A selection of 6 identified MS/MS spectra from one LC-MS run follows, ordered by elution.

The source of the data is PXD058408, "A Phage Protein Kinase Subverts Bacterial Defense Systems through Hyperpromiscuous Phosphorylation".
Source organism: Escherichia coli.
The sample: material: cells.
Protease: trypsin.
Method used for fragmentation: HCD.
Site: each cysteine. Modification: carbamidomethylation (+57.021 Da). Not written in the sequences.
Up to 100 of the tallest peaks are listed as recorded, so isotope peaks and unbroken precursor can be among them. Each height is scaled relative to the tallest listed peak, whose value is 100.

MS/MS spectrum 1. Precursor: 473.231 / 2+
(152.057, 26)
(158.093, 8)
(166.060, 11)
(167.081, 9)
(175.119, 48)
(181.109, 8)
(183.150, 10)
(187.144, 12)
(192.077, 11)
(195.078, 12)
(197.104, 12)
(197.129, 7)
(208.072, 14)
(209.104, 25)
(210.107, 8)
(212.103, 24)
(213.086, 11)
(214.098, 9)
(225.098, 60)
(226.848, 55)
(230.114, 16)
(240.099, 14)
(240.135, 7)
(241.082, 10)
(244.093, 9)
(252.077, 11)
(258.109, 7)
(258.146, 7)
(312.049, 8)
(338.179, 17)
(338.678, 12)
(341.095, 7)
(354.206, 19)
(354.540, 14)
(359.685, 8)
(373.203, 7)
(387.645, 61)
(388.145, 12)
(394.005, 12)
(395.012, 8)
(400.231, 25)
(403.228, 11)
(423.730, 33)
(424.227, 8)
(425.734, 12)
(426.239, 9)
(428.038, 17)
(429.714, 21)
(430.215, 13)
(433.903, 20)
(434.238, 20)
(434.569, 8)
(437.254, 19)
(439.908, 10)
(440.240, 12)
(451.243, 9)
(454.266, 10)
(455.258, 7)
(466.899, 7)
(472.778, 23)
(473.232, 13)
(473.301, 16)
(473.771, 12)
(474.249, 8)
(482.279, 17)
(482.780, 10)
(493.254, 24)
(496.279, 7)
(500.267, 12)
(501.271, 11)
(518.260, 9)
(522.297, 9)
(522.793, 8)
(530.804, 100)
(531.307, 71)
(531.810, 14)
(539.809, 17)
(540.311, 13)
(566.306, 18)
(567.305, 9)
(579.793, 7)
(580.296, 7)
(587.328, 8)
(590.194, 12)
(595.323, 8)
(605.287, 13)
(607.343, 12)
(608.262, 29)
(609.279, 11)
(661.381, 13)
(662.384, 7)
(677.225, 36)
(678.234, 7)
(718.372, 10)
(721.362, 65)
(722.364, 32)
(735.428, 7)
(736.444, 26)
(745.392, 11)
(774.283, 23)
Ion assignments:
| m/z | ion |
|---|---|
| 175.12 | y1+ |
| 493.25 | y4+ |
| 721.36 | y6+ |
| 429.71 | y7++ |
| 225.10 | b2+ |
| 338.18 | b3+ |
| 158.09 | y1-NH3+ |
| 197.10 | a2+ |
| 473.23 | precursor++ |
| 430.22 | y7++ isotope |
| 722.36 | y6+ isotope |
Best candidate: SHLDNGFR, strong

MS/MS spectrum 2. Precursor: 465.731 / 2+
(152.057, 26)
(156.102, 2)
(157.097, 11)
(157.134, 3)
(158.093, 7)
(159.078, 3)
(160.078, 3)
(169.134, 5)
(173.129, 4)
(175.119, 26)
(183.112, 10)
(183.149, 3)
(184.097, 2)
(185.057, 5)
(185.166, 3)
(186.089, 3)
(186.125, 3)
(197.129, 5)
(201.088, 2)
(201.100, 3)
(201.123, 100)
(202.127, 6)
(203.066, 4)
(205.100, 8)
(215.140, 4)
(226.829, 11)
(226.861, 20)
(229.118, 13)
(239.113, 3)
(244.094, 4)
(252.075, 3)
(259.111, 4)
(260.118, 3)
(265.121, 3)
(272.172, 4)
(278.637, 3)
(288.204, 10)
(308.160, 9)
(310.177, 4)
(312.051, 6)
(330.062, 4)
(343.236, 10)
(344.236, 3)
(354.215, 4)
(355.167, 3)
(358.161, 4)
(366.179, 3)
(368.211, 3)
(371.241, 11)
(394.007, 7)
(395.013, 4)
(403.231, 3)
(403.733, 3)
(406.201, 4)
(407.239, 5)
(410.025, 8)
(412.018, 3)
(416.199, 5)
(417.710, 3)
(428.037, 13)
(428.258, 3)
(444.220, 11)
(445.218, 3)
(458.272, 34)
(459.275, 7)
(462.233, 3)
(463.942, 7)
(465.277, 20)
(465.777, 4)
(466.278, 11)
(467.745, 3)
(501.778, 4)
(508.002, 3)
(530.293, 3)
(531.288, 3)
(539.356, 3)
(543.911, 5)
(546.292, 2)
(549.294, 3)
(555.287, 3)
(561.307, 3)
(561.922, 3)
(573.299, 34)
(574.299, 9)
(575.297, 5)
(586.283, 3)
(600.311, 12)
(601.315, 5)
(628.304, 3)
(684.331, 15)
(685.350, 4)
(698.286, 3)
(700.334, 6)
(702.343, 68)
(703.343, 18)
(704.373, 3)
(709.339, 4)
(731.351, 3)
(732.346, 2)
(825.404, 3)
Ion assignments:
| m/z | ion |
|---|---|
| 175.12 | y1+ |
| 371.24 | y3+ |
| 458.27 | y4+ |
| 573.30 | y5+ |
| 702.34 | y6+ |
| 229.12 | b2+ |
| 358.16 | b3+ |
| 158.09 | y1-NH3+ |
| 354.22 | y3-NH3+ |
| 555.29 | y5-H2O+ |
| 278.64 | y5-NH3++ |
| 684.33 | y6-H2O+ |
| 201.12 | a2+ |
| 169.13 | int PV-CO |
| 185.06 | int DS-H2O |
| 197.13 | int PV |
| 203.07 | int DS |
| 202.13 | a2+ isotope |
| 459.28 | y4+ isotope |
| 574.30 | y5+ isotope |
| 703.34 | y6+ isotope |
Best candidate: DLEDSPVR, very strong

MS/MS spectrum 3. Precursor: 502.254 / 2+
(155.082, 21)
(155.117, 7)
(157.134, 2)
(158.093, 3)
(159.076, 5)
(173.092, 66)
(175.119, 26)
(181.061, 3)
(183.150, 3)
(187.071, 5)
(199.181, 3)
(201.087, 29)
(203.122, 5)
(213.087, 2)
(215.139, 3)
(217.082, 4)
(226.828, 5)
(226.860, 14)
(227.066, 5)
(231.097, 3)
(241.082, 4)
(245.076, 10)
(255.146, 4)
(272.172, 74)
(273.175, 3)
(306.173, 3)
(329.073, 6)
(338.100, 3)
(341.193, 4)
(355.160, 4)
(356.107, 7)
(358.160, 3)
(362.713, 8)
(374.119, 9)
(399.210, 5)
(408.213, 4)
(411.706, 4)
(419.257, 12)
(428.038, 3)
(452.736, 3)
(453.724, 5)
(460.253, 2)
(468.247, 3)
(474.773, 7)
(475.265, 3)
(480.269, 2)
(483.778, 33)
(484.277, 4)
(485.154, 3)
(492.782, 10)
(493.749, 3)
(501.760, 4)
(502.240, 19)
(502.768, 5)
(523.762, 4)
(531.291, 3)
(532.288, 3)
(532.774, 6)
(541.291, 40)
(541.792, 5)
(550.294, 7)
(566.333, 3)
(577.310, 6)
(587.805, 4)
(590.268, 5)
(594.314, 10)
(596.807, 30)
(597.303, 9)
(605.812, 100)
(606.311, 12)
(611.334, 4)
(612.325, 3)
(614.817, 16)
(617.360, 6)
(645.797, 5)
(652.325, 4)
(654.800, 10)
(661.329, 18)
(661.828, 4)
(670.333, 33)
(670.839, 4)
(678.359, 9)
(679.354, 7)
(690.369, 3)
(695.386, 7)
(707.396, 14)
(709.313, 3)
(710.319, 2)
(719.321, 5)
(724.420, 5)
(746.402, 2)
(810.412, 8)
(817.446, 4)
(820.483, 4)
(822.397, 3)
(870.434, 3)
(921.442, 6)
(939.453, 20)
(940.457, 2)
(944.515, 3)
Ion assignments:
| m/z | ion |
|---|---|
| 175.12 | y1+ |
| 617.36 | y5+ |
| 746.40 | y6+ |
| 817.45 | y7+ |
| 187.07 | b2+ |
| 158.09 | y1-NH3+ |
| 159.08 | a2+ |
Best candidate: GEAEIESIR, strong

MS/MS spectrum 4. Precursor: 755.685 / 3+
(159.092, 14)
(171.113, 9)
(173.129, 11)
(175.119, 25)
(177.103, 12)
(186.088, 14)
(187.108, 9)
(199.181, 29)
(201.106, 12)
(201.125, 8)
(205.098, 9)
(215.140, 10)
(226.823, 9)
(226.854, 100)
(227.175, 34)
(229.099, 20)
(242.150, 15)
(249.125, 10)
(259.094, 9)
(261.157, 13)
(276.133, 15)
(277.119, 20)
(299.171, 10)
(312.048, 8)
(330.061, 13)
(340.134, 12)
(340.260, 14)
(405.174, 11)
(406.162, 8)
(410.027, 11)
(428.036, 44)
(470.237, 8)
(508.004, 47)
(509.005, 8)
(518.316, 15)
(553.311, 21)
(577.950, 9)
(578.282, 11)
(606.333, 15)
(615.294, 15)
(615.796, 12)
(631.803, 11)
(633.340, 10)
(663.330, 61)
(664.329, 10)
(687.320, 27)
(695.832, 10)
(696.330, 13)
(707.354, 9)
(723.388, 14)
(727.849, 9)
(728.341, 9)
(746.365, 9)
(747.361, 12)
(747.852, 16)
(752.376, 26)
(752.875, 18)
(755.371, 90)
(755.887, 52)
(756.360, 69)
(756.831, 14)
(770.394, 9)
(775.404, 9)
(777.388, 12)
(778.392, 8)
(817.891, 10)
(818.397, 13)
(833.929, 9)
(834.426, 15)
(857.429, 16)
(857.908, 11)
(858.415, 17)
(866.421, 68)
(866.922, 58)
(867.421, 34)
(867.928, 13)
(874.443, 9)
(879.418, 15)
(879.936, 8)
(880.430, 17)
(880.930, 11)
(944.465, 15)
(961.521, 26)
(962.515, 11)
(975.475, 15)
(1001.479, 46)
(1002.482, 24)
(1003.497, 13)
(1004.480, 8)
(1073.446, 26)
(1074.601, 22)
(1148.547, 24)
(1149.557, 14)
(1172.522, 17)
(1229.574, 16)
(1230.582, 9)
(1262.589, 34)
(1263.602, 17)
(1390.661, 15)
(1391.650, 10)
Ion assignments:
| m/z | ion |
|---|---|
| 175.12 | y1+ |
| 518.32 | y4+ |
| 633.34 | y5+ |
| 770.39 | y6+ |
| 857.43 | y7+ |
| 944.47 | y8+ |
| 1001.48 | y9+ |
| 1148.55 | y10+ |
| 1262.59 | y11+ |
| 631.80 | y11++ |
| 1390.66 | y12+ |
| 695.83 | y12++ |
| 752.38 | y13++ |
| 817.89 | y14++ |
| 866.42 | y15++ |
| 276.13 | b3+ |
| 405.17 | b4+ |
| 687.32 | y12-NH3++ |
| 857.91 | y15-NH3++ |
| 406.16 | int FEE |
| 696.33 | y12++ isotope |
| 752.88 | y13++ isotope |
| 818.40 | y14++ isotope |
| 858.42 | y15-NH3++ isotope |
| 866.92 | y15++ isotope |
| 867.42 | y15++ 2nd isotope |
| 867.93 | y15++ 3rd isotope |
| 1002.48 | y9+ isotope |
| 1149.56 | y10+ isotope |
| 1263.60 | y11+ isotope |
Best candidate: AGFEEPMLQNFGSSHDIMVR, very strong

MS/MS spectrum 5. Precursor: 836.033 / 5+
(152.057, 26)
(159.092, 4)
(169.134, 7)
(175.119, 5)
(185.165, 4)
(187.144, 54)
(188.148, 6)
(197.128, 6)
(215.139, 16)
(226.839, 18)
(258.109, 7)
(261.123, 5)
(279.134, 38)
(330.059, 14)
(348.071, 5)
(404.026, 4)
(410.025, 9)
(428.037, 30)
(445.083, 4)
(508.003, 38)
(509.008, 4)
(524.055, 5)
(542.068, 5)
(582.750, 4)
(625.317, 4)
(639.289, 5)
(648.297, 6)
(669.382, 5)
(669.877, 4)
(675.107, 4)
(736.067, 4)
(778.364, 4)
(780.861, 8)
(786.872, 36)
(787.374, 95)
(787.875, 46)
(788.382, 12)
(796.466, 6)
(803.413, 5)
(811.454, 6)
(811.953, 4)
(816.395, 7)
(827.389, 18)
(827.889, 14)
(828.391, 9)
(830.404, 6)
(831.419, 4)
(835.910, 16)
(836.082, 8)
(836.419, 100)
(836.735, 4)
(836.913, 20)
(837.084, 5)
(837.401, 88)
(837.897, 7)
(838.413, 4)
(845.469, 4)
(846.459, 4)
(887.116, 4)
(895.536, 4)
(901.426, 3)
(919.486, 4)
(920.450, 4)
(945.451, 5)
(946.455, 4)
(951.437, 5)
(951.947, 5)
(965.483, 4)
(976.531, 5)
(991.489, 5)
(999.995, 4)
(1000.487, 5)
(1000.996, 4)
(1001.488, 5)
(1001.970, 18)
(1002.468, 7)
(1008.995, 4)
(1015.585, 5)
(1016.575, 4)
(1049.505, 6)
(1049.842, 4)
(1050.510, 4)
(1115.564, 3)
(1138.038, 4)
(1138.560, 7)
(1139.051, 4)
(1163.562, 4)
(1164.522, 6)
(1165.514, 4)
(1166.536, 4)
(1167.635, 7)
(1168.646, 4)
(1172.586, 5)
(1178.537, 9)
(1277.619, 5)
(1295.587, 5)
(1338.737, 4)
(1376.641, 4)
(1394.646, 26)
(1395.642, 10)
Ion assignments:
| m/z | ion |
|---|---|
| 796.47 | y7+ |
| 895.54 | y8+ |
| 1167.64 | y11+ |
| 669.38 | y13++ |
| 811.45 | y16++ |
| 919.49 | y18++ |
| 976.53 | y19++ |
| 215.14 | b2+ |
| 816.40 | b9+ |
| 1163.56 | y22-NH3++ |
| 197.13 | b2-H2O+ |
| 803.41 | b16-H2O++ |
| 187.14 | a2+ |
| 188.15 | a2+ isotope |
| 669.88 | y13++ isotope |
| 811.95 | y16++ isotope |
| 1168.65 | y11+ isotope |
Best candidate: TIAGEIGSSTMPHKVNPIDFENSEGNLGLSNAVLQHLASK, strong

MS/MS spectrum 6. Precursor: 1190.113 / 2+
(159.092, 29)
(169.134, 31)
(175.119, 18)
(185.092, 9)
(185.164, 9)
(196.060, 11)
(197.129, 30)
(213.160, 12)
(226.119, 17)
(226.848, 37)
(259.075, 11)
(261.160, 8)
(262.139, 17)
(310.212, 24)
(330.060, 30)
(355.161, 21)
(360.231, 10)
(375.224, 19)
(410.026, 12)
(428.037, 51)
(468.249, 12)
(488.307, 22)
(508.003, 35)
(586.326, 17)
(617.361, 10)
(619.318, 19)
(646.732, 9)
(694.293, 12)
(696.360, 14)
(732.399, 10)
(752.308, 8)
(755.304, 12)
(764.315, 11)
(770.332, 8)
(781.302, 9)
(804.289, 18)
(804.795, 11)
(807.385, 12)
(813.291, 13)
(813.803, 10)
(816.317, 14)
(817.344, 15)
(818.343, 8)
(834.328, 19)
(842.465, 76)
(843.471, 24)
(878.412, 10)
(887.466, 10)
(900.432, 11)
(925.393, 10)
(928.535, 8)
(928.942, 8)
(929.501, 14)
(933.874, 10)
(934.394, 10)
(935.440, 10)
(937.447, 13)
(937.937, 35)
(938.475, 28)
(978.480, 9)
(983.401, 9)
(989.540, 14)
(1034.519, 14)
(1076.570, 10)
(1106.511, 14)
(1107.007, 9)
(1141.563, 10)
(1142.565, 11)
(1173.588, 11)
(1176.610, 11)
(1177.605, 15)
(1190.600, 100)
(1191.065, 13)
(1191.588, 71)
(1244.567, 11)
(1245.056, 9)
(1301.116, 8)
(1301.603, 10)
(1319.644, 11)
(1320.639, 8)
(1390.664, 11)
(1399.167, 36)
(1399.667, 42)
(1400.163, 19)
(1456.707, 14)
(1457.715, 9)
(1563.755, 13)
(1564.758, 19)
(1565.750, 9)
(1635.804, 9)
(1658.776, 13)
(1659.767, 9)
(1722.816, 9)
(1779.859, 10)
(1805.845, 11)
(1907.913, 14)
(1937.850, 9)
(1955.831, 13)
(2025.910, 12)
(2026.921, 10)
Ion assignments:
| m/z | ion |
|---|---|
| 175.12 | y1+ |
| 619.32 | y5+ |
| 732.40 | y6+ |
| 1176.61 | y10+ |
| 1563.76 | y14+ |
| 213.16 | b2+ |
| 360.23 | b3+ |
| 185.16 | a2+ |
| 1177.61 | y10+ isotope |
| 1564.76 | y14+ isotope |
| 1565.75 | y14+ 2nd isotope |
Best candidate: IVFLGAGSAGCGIAEMIISQTQR, strong